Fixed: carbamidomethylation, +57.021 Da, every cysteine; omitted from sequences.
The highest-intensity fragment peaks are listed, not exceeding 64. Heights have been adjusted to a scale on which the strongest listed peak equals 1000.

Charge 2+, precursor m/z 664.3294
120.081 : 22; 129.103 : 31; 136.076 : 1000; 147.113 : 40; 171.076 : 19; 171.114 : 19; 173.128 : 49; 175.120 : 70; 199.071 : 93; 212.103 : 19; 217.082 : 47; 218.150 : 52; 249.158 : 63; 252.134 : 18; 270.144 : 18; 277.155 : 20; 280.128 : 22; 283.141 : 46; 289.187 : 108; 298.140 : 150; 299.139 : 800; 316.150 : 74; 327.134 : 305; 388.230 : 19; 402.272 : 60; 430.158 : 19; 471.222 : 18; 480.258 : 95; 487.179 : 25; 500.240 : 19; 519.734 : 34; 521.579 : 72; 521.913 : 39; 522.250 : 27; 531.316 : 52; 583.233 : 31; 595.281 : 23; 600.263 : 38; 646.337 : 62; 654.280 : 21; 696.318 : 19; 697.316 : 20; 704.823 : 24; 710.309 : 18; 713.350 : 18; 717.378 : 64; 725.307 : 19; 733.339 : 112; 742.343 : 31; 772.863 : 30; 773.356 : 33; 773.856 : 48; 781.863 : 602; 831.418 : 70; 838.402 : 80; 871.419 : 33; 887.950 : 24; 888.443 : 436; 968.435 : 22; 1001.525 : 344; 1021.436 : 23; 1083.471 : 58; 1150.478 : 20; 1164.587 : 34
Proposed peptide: YYLGNADEIAAK
Estimated confidence: confident, 99%
Calculated mass: 1326.6456 Da; Precursor mass error: -1.0 ppm; Share of listed intensity explained: 61%; Bond coverage: 11 of 11; Source protein: 2,3-bisphosphoglycerate-dependent phosphoglycerate mutase (gpmA, P62709); Location: 228-239; Stretches of unproven order: none
What each peak is:
120.081 : 22 "unassigned"; 129.103 : 31 "y1-H2O"; 136.076 : 1000 "Y immonium"; 147.113 : 40 "y1"; 171.076 : 19 "unassigned"; 171.114 : 19 "internal LG"; 173.128 : 49 "unassigned"; 175.120 : 70 "unassigned"; 199.071 : 93 "unassigned"; 212.103 : 19 "unassigned"; 217.082 : 47 "unassigned"; 218.150 : 52 "y2"; 249.158 : 63 "internal YL-CO"; 252.134 : 18 "unassigned"; 270.144 : 18 "unassigned"; 277.155 : 20 "internal YL"; 280.128 : 22 "unassigned"; 283.141 : 46 "unassigned"; 289.187 : 108 "y3"; 298.140 : 150 "unassigned"; 299.139 : 800 "a2"; 316.150 : 74 "unassigned"; 327.134 : 305 "b2"; 388.230 : 19 "unassigned"; 402.272 : 60 "y4"; 430.158 : 19 "internal NADE"; 471.222 : 18 "unassigned"; 480.258 : 95 "unassigned"; 487.179 : 25 "unassigned"; 500.240 : 19 "unassigned"; 519.734 : 34 "unassigned"; 521.579 : 72 "unassigned"; 521.913 : 39 "unassigned"; 522.250 : 27 "unassigned"; 531.316 : 52 "y5"; 583.233 : 31 "unassigned"; 595.281 : 23 "unassigned"; 600.263 : 38 "unassigned"; 646.337 : 62 "y6"; 654.280 : 21 "unassigned"; 696.318 : 19 "unassigned"; 697.316 : 20 "unassigned"; 704.823 : 24 "unassigned"; 710.309 : 18 "unassigned"; 713.350 : 18 "unassigned"; 717.378 : 64 "y7"; 725.307 : 19 "unassigned"; 733.339 : 112 "unassigned"; 742.343 : 31 "unassigned"; 772.863 : 30 "unassigned"; 773.356 : 33 "unassigned"; 773.856 : 48 "unassigned"; 781.863 : 602 "unassigned"; 831.418 : 70 "y8"; 838.402 : 80 "unassigned"; 871.419 : 33 "y9-NH3"; 887.950 : 24 "unassigned"; 888.443 : 436 "y9"; 968.435 : 22 "unassigned"; 1001.525 : 344 "y10"; 1021.436 : 23 "unassigned"; 1083.471 : 58 "unassigned"; 1150.478 : 20 "unassigned"; 1164.587 : 34 "y11"
Probably co-isolated: ESVLPGGAIEGDRDDYAAR (3+, m/z 664.32): y1 175.120, b2 217.082, b3 316.150, y4 480.258, y5 595.281, y6 710.309

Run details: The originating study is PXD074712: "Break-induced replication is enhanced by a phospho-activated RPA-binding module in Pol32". The study's record names Escherichia coli and Saccharomyces cerevisiae. Sample details: material: recombinant Trx-Pol32 RBM (aa 248-264) fusion protein expressed in E. coli; treatment: in vitro kinase reaction with TAP-tagged Cdc5. The digest was prepared with trypsin. Data were collected with HCD fragmentation on Orbitrap Exploris 480.